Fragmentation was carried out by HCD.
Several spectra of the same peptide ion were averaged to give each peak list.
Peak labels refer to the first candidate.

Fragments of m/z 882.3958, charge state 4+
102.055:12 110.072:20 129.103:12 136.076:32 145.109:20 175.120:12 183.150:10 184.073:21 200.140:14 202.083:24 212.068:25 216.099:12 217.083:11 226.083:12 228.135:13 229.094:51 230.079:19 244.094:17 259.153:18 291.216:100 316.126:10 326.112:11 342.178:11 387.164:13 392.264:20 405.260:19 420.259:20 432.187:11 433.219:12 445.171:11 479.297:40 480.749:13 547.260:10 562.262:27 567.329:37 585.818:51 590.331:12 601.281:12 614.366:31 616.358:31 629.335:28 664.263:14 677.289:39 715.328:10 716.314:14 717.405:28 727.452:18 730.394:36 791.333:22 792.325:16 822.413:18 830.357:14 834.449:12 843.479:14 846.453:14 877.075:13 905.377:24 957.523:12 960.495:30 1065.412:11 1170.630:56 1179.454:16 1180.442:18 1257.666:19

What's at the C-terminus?
K = lysine.

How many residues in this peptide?
Residue count: 29.

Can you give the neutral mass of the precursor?
3525.554 Da. Working: subtract the proton mass 1.00728 from the m/z, then multiply by 4.

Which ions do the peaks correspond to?
102.055 (imm. E), 110.072 (imm. H), 145.109 (cleaved tag), 184.073 (int SN-H2O), 200.140 (int NI-CO), 202.083 (int SN), 216.099 (int EN-CO), 217.083 (int SE), 226.083 (int EN-H2O), 228.135 (int NI), 229.094 (int NN), 230.079 (int DN), 244.094 (int EN), 259.153 (b(1)), 291.216 (y(1)), 316.126 (int SNN), 342.178 (int NNI), 387.164 (int SNNA), 392.264 (y(2)), 433.219 (b(3)), 445.171 (int SENN), 479.297 (y(3)), 480.749 (y(7)++), 562.262 (b(4)), 585.818 (y(9)++), 616.358 (y(4)), 629.335 (y(10)++), 677.289 (b(5)), 717.405 (y(5)), 791.333 (b(6)), 792.325 (b(6) isotope), 822.413 (y(14)++), 846.453 (y(6)), 905.377 (b(7)), 960.495 (y(7)), 1065.412 (b(8)), 1170.630 (y(9)), 1179.454 (b(9)), 1180.442 (b(9) isotope), 1257.666 (y(10))

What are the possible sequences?
[iTRAQ4plex]-NSSEDNNC[Carbamidomethyl]NFSENNISNNASPINETHSTK[iTRAQ4plex] - firm

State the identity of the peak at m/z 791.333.
m/z 791.333 is identified as b(6), representing the first 6 residues (NSSEDN), charge 1+.

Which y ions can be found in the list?
y1, y2, y3, y4, y5, y6, y7, y9, y10 and y14.